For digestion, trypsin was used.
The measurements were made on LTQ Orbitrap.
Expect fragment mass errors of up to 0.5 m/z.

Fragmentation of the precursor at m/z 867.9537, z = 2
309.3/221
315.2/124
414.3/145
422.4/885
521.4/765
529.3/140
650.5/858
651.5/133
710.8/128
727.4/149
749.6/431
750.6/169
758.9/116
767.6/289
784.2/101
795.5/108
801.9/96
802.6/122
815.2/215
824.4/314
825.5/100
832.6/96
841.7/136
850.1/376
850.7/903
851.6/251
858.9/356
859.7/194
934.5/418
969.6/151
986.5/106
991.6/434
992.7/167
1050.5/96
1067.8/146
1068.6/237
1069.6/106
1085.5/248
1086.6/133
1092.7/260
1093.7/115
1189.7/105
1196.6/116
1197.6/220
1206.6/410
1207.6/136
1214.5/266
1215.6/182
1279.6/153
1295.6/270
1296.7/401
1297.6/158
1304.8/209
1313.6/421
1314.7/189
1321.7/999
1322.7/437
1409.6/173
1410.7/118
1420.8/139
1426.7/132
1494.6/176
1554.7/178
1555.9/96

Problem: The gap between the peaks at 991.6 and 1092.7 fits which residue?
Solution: Taking the difference yields 101.1, in agreement with threonine (T), residue mass 101.0.

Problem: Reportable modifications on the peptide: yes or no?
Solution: Yes, the peptide bears a heavy SILAC label on R15.

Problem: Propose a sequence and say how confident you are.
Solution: SNLVDNTNQVEVLQR[Label:13C(6)], probability 0.99

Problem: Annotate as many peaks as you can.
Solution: y2 = 309.3 | y3 = 422.4 | y4 = 521.4 | y5 = 650.5 | y6 = 749.6 | y8 = 991.6 | y9 = 1092.7 | y10 = 1206.6 | y11 = 1321.7 | y12 = 1420.8 | y13++ = 767.6 | y14++ = 824.4 | b3 = 315.2 | b4 = 414.3 | b5 = 529.3 | b9 = 986.5 | b10 = 1085.5 | b11 = 1214.5 | b12 = 1313.6 | b13 = 1426.7 | b14 = 1554.7 | y10-NH3 = 1189.7 | b7-NH3 = 727.4 | b10-NH3 = 1068.6 | b11-H2O = 1196.6 | b11-NH3 = 1197.6 | b12-H2O = 1295.6 | parent-H2O++ = 858.9 | y5 iso1 = 651.5 | y6 iso1 = 750.6 | y8 iso1 = 992.7 | b10-NH3 iso1 = 1069.6 | b10 iso1 = 1086.6 | y9 iso1 = 1093.7 | y10 iso1 = 1207.6 | b11 iso1 = 1215.6 | b12 iso1 = 1314.7 | y11 iso1 = 1322.7

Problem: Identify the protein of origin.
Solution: ATP-dependent RNA helicase DDX19A (Ddx19a, Q61655), residues 67 to 81; number of other genes with the same peptide: 1.

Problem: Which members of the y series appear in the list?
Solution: y2, y3, y4, y5, y6, y8, y9, y10, y11, y12, y13 and y14.

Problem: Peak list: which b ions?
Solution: b3, b4, b5, b9, b10, b11, b12, b13 and b14.